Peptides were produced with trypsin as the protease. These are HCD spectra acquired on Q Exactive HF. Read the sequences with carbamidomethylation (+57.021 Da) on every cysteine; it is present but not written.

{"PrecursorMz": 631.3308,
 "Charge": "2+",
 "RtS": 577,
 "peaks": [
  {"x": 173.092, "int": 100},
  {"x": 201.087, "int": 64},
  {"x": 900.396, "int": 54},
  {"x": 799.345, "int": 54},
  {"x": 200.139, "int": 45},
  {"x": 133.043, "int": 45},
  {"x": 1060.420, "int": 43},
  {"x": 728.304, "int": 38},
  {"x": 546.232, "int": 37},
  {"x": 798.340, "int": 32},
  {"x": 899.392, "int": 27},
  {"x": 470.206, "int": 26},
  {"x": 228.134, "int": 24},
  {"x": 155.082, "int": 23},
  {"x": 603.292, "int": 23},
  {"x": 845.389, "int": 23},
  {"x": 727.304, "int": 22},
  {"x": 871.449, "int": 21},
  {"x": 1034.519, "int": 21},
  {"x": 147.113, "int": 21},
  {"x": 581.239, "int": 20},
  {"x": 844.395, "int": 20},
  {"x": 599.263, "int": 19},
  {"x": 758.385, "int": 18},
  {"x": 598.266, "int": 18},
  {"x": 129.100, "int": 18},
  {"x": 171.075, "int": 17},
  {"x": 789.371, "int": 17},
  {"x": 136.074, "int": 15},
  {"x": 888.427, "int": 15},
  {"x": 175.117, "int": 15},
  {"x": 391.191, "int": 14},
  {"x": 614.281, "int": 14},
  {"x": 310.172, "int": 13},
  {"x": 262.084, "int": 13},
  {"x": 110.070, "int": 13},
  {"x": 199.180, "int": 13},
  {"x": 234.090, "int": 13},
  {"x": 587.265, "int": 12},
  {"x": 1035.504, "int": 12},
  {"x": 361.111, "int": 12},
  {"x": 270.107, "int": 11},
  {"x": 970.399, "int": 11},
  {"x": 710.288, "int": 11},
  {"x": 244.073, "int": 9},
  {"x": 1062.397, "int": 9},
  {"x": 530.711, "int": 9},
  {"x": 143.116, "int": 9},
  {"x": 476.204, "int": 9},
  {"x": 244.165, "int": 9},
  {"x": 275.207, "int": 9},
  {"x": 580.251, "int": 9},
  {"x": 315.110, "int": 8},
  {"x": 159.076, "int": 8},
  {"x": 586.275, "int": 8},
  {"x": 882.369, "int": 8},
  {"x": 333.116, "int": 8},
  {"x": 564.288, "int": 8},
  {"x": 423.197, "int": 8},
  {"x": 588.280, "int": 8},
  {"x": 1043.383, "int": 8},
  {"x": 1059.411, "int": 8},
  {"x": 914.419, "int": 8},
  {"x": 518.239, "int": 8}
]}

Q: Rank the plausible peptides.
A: NLYLGHSSDKK
Probability correct: 99%

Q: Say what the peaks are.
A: {"imm(H)": 110.07, "y1-H2O": 129.10, "imm(Y)": 136.07, "y1": 147.11, "a2": 200.14, "b2": 228.13, "y2": 275.21, "b3": 391.19, "y5": 564.29, "y7": 758.39, "y8": 871.45, "y9": 1034.52}
Likely co-fragmented peptide: AECTAEQCYK (2+), giving b2 201.09, y2 310.17, y3 470.21, y4 598.27, y5 727.30, y6 798.34, y7 899.39, y8 1059.41